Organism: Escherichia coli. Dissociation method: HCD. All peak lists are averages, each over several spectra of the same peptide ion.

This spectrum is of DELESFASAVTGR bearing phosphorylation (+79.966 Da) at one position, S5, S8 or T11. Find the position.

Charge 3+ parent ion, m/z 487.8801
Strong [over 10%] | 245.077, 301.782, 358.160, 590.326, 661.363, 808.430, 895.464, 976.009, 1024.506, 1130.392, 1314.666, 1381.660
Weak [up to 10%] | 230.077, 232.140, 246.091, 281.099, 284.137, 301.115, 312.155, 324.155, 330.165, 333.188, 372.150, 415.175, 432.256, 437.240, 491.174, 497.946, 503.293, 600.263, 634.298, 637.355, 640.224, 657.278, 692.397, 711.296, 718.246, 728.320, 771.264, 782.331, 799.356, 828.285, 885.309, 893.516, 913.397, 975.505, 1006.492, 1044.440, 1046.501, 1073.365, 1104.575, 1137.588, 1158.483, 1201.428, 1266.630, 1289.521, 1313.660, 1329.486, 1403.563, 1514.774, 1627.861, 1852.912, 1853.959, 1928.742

Site assignment: S5 (DELES(ph)FASAVTGR). There is a fit between y6 at 590.326, y7 at 661.363 and y8 at 808.430 and S5, and none between y6 at 590.326, y7 at 661.363 and y8 at 808.430 and S8. When tested against y6 at 590.326, y7 at 661.363 and y8 at 808.430, the placement at S5 holds and the placement at T11 does not.

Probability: 0.99
Fragment annotation: 232.140 [y2]; 333.188 [y3]; 432.256 [y4]; 503.293 [y5]; 590.326 [y6]; 661.363 [y7]; 808.430 [y8]; 245.077 [b2]; 358.160 [b3]; 1006.492 [y10-98]; 330.165 [a3]